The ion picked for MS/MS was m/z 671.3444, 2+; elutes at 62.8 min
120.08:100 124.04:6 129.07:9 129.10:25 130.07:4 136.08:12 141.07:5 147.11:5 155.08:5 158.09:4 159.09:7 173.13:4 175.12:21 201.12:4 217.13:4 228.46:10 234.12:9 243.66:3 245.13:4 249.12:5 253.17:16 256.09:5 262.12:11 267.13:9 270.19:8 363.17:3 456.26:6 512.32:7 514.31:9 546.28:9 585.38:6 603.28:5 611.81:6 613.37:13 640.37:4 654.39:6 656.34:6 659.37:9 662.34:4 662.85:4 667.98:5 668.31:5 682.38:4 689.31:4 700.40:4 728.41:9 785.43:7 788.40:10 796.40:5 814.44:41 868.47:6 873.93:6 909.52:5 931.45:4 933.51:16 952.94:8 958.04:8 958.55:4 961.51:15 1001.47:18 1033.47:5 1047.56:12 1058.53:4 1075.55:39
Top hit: IRELTSNFNFT (confidence 99%)
Elemental formula: C60H92N16O19; Mass error: +1.3 ppm; Matched intensity: 49%; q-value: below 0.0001; Taxon: Homo sapiens; Neutral mass: 1340.674 Da; Order not fixed by the main ion series: I1-R2, E3-L4, T5-S6
Fragment matches: 267.13 [y2] | 270.19 [b2] | 512.32 [b4] | 700.40 [b6] | 814.44 [b7] | 961.51 [b8] | 1075.55 [b9] | 611.81 [b10++] | 249.12 [y2-H2O] | 363.17 [y3-H2O] | 253.17 [b2-NH3] | 682.38 [b6-H2O] | 1058.53 [b9-NH3] | 933.51 [a8] | 1047.56 [a9] | 662.34 [parent-H2O++] | 234.12 [int. NF-CO] | 262.12 [int. NF] | 120.08 [Imm-F]

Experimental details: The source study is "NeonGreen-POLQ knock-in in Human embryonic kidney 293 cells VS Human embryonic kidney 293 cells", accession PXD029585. The sample originates from Homo sapiens. Proteins were proteolysed with trypsin. Acquisition details: instrument Orbitrap Exploris 480, fragmentation HCD.